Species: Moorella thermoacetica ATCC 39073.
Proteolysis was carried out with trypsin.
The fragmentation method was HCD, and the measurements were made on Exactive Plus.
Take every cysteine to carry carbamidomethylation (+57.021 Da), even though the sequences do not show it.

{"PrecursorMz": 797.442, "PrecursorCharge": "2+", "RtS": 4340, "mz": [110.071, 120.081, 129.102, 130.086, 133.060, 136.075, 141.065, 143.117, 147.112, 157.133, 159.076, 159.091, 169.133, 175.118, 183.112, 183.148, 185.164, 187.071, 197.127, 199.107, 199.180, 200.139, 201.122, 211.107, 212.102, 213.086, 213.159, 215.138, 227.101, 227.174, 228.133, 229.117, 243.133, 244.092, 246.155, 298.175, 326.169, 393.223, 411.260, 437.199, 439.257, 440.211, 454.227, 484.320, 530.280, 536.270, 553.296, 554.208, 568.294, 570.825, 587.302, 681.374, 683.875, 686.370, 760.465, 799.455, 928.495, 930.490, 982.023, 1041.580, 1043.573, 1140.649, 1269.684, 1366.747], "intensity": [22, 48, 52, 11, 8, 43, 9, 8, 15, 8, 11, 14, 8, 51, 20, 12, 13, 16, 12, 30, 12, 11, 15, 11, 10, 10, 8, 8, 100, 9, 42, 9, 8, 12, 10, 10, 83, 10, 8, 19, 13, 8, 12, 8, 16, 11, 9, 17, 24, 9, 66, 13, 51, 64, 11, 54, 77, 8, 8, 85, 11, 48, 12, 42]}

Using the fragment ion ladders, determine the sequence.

The precursor m/z of 797.442 at charge 2+ translates to a neutral mass of 1592.869 Da.

y series, C-terminal end first, starting from the mass of water plus a proton (19.018):
y1 175.118: +156.100 = R
y2 246.155: +71.037 = A
y3 393.223: +147.068 = F
y4 530.280: +137.057 = H
y5 587.302: +57.022 = G
y6 686.370: +99.068 = V
y7 799.455: +113.085 = L/I
y8 928.495: +129.040 = E
y9 1041.580: +113.085 = L/I
y10 1140.649: +99.069 = V
y11 1269.684: +129.035 = E
y12 1366.747: +97.063 = P
Step from the last y ion to MH+: 227.13 = a gap that fits A + R, or L/I + N, or Q + V (order open)

Reading the b ions from the N-terminus, with a proton (1.007) as the start:
b2 228.133: +227.126 = a gap that fits A + R, or L/I + N, or Q + V (order open)
b4 454.227: +226.094 = a gap that fits E + P (order open)
b5 553.296: +99.069 = V

Partial sequence: <gap 227.126>PEVLELVGHFAR. Any L could be I.

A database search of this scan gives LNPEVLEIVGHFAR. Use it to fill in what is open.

LN accounts for the 227.126 gap (calc. 227.127).
Peptide mass: 1592.867 Da (calculated).

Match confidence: 0.99
Annotation: 110.071 (imm H); 120.081 (imm F); 175.118 (y1); 185.164 (int VL-CO); 199.107 (int PE-CO); 200.139 (a2); 201.122 (int EV-CO); 211.107 (b2-NH3); 212.102 (int NP); 213.159 (int VL); 215.138 (int LE-CO); 227.101 (int PE); 228.133 (b2); 229.117 (int EV); 243.133 (int LE); 246.155 (y2); 326.169 (int PEV); 393.223 (y3); 437.199 (b4-NH3); 440.211 (int NPEV); 454.227 (b4); 530.280 (y4); 536.270 (b5-NH3); 553.296 (b5); 568.294 (int PEVLE); 570.825 (y10++); 587.302 (y5); 681.374 (int PEVLEI); 683.875 (y12++); 686.370 (y6); 799.455 (y7); 928.495 (y8); 1041.580 (y9); 1140.649 (y10); 1269.684 (y11); 1366.747 (y12)